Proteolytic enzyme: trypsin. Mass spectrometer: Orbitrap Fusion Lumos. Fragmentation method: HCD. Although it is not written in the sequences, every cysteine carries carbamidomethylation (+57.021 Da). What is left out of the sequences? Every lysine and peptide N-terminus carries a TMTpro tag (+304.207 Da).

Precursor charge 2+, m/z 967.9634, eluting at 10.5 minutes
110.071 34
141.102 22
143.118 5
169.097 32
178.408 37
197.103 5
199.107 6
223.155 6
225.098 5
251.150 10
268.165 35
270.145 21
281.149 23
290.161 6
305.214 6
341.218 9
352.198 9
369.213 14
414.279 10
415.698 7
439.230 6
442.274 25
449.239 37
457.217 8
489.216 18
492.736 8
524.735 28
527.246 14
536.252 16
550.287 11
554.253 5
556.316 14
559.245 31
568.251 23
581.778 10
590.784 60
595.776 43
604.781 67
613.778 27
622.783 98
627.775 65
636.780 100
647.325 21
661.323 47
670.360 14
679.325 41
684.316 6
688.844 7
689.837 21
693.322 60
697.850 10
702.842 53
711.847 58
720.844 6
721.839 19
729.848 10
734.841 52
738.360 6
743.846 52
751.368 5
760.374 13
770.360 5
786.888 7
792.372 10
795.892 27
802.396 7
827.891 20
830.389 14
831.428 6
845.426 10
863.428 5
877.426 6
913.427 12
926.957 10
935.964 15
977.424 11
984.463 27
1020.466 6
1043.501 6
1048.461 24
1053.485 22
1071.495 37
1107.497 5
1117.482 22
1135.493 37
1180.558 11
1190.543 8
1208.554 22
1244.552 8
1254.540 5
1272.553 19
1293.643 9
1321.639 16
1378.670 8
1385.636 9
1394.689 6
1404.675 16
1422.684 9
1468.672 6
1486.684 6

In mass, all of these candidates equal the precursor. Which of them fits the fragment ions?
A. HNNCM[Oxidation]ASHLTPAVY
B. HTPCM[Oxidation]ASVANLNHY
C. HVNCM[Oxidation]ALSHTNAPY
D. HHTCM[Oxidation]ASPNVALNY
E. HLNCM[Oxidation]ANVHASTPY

HNNCM[Oxidation]ASHLTPAVY, candidate A. Matches (b and y ions) = 20 for A, 2 for B, 2 for C, 2 for D and 2 for E.

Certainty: near certain, 99%
Fragment annotation: 281.149 (y2 +VY), 449.239 (y4 +PA), 550.287 (y5 +T), 442.274 (b1 +H), 556.316 (b2 +N), 670.360 (b3 +N), 830.389 (b4 +C), 977.424 (b5 +M[Oxidation]), 1048.461 (b6 +A), 1135.493 (b7 +S), 568.251 (b7(2+)), 1272.553 (b8 +H), 636.780 (b8(2+)), 1385.636 (b9 +L), 693.322 (b9(2+)), 1486.684 (b10 +T), 743.846 (b10(2+)), 792.372 (b11(2+) +P), 827.891 (b12(2+) +A), 877.426 (b13(2+) +V), 913.427 (b5-64), 984.463 (b6-64), 1071.495 (b7-64), 1117.482 (b7-18), 559.245 (b7-18(2+)), 1208.554 (b8-64), 1254.540 (b8-18), 627.775 (b8-18(2+)), 1321.639 (b9-64), 684.316 (b9-18(2+)), 1422.684 (b10-64), 1468.672 (b10-18), 734.841 (b10-18(2+)), 414.279 (a1), 802.396 (a4), 1020.466 (a6), 1107.497 (a7), 1244.552 (a8), 935.964 (p-64(2+)), 268.165 (internal PAV), 270.145 (internal TPA), 352.198 (internal HLT), 369.213 (internal TPAV), 439.230 (internal SHLT), 110.071 (imm H), 305.214 (tag ion)